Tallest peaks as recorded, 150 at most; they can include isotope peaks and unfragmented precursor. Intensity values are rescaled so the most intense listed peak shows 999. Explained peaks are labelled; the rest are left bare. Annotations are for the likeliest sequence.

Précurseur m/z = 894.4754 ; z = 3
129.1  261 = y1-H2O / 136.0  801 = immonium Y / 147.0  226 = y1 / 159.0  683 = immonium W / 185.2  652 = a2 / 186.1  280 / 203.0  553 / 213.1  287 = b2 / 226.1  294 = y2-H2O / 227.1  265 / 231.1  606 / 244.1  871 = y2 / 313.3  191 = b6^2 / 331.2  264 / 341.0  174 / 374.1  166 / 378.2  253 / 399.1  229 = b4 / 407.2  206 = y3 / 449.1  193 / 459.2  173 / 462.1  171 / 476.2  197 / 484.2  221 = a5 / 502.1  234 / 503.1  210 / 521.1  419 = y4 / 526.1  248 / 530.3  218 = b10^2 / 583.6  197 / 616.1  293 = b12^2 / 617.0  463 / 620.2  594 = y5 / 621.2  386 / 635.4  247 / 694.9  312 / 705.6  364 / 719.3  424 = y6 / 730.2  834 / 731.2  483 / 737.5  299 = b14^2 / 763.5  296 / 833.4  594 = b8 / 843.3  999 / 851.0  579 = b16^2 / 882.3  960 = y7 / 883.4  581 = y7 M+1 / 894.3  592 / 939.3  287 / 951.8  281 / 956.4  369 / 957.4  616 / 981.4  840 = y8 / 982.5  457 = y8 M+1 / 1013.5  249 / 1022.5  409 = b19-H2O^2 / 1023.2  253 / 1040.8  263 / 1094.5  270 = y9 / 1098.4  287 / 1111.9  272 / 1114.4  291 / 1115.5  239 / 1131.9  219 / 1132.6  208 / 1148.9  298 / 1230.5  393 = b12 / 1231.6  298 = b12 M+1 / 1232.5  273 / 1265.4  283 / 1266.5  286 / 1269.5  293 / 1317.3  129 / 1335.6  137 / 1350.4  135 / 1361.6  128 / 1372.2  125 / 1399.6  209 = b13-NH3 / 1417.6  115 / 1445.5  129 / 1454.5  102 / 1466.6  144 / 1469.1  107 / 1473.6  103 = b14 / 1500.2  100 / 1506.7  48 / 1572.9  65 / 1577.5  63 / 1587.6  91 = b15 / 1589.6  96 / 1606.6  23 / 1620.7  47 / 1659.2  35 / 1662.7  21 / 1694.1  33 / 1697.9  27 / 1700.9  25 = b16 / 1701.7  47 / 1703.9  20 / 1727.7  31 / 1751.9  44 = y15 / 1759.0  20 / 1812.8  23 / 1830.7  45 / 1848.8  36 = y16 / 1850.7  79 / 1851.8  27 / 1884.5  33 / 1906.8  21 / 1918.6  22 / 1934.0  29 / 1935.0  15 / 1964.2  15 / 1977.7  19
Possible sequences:
#1 LVEGILHAPENGWGNLVYVVNYPK, almost certain
Modifications: none
Chemical formula: C126H189N31O34
Calculated monoisotopic mass: 2680.4013 Da
Precursor error: +1.1 ppm
Backbone bonds with an ion: 17 of 23
Stretches of unproven order: L1-V2, E3-G4, H7-A8, N11-G12, W13-G14

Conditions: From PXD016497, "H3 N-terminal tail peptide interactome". Sampled organism(s): Xenopus laevis. Sample conditions: material: egg extract; extract: biotinylated H3.3 N-terminal tail peptide pull-down, streptavidin beads. The digesting enzyme was trypsin. Data were collected with HCD fragmentation on Orbitrap Fusion. Expect fragment mass errors of up to 0.5 m/z.